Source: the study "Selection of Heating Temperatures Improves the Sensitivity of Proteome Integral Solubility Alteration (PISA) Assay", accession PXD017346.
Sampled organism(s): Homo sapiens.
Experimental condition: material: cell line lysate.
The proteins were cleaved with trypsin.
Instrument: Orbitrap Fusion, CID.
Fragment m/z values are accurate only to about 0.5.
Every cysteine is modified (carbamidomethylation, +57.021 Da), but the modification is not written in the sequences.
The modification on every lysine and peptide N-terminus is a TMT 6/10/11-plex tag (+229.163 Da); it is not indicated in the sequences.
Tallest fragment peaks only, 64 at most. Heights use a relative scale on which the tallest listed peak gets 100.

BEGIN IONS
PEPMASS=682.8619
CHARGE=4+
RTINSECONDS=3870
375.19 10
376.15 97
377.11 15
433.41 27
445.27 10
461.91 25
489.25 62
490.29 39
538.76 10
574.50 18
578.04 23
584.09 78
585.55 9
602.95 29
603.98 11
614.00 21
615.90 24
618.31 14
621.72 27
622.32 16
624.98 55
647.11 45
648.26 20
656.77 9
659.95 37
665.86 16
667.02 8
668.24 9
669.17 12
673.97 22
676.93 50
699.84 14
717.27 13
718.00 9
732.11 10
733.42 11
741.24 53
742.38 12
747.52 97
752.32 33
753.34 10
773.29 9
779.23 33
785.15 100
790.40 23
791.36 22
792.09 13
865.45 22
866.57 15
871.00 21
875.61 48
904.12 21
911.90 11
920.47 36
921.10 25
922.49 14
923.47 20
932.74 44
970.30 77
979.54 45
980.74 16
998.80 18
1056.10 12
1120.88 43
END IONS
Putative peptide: unidentified